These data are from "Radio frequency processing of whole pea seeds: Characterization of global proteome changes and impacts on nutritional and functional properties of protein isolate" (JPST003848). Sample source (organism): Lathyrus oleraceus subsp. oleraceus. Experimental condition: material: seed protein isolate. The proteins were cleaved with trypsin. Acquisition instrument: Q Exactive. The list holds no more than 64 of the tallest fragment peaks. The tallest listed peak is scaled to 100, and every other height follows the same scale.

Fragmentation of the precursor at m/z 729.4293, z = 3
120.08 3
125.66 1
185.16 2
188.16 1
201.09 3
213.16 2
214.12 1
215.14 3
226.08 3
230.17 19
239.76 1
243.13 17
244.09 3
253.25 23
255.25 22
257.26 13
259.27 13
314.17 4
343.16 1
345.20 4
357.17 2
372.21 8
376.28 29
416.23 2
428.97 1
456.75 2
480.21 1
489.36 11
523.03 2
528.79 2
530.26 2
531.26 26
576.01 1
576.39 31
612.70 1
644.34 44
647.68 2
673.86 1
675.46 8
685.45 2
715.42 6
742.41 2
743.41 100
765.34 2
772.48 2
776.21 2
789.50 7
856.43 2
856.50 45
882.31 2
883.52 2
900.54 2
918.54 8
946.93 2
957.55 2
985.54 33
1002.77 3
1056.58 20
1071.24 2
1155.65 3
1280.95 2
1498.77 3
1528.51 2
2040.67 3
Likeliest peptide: [TMT6plex]-DADLVIEAVIENVSLK[TMT6plex] (0.99)
Modified residues: a TMT 6/10/11-plex tag on the N-terminus and a TMT 6/10/11-plex tag on K16
Calculated monoisotopic mass: 2185.2611 Da
Precursor mass error: +2.3 ppm
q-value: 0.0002
Protein match: Peroxisomal fatty acid beta-oxidation multifunctional protein mfp2 (KIW84_014301, A0A9D5GZ09)
Location: 388-403
Protein's organism: Pisum sativum
Precursor neutral mass: 2185.266 Da
Residues whose order the peaks leave open: none
Matched peaks: 185.16 -> int. LV-CO; 201.09 -> int. EA; 213.16 -> int. LV; 214.12 -> int. NV; 215.14 -> int. IE-CO; 226.08 -> int. EN-H2O; 230.17 -> tag ion; 243.13 -> int. IE; 244.09 -> int. EN; 314.17 -> int. IEA; 343.16 -> int. ENV; 345.20 -> b1; 357.17 -> int. IEN; 376.28 -> y1; 416.23 -> b2; 489.36 -> y2; 531.26 -> b3; 576.39 -> y3; 644.34 -> b4; 675.46 -> y4; 715.42 -> a5; 743.41 -> b5; 772.48 -> y5-NH3; 789.50 -> y5; 856.50 -> b6; 900.54 -> y6-H2O; 918.54 -> y6; 957.55 -> a7; 985.54 -> b7; 1056.58 -> b8; 1155.65 -> b9